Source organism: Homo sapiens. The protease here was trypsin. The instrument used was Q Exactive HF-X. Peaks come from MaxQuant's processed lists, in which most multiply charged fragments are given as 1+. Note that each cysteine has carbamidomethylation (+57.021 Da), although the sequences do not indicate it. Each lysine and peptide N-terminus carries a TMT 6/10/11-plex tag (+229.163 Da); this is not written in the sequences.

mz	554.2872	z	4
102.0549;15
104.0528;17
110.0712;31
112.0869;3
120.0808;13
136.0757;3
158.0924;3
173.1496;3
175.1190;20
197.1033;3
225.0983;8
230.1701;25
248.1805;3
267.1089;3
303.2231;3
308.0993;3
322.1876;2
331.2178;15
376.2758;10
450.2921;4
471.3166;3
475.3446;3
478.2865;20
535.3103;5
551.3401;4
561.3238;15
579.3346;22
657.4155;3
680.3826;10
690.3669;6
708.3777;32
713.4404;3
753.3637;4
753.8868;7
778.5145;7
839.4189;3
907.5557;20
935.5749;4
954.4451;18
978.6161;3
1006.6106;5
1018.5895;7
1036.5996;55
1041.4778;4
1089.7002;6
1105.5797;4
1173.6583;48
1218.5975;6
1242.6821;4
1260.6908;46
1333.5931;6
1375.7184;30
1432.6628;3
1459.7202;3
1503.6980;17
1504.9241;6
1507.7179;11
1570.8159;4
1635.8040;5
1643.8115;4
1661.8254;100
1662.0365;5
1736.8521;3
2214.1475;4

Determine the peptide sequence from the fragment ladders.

The precursor sits at m/z 554.2872 with charge 4+, so the neutral mass is 2213.120 Da.

y ladder, starting at 19.018 for water plus a proton, read from the C-terminus:
y1 175.1190: +156.1012 = R
y2 322.1876: +147.0686 = F
y4 778.5145: +456.3269 = a gap that could be K(+229.16) + V
y5 907.5557: +129.0412 = E
y6 1036.5996: +129.0439 = E
y7 1173.6583: +137.0587 = H
y8 1260.6908: +87.0325 = S
y9 1375.7184: +115.0276 = D
y11 1635.8040: +260.0856 = a gap that could be E + M
y12 1736.8521: +101.0481 = T
How far from the last y ion to MH+? 477.27 = a gap that could be F + T, after taking off the terminal +229.16

Beginning at a proton (1.007), read the b ions from the N-terminus:
b1 331.2178: +330.2105 = T with the terminal +229.16
b2 478.2865: +147.0687 = F
b3 579.3346: +101.0481 = T
b4 708.3777: +129.0431 = E
b5 839.4189: +131.0412 = M
b6 954.4451: +115.0262 = D
b7 1041.4778: +87.0327 = S

That gives TFTEMDSHEE{456.3269}FR; these steps do not settle the rest.

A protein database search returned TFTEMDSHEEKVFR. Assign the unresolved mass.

- K[TMT6plex]V: calculated 456.326, observed 456.3269
Calculated mass 2213.119 Da; observed 2213.120 Da.

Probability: 99%
Ion assignments:
1036.5996	y(6)
1173.6583	y(7)
1260.6908	y(8)
708.3777	b(4)
110.0712	immonium H
1375.7184	y(9)
230.1701	intact tag
579.3346	b(3)
175.1190	y(1)
478.2865	b(2)
907.5557	y(5)
954.4451	b(6)
104.0528	immonium M
561.3238	b(3)-H2O
331.2178	b(1)
102.0549	immonium E
120.0808	immonium F
680.3826	a(4)
225.0983	internal SH
778.5145	y(4)
753.8868	y(10)²⁺
1018.5895	y(6)-H2O
690.3669	b(4)-H2O
1635.8040	y(11)
450.2921	a(2)
551.3401	a(3)
1041.4778	b(7)
1242.6821	y(8)-H2O
158.0924	y(1)-NH3
1736.8521	y(12)
112.0869	immonium R-NH3
197.1033	internal SH-CO
839.4189	b(5)
303.2231	a(1)
267.1089	internal HE
322.1876	y(2)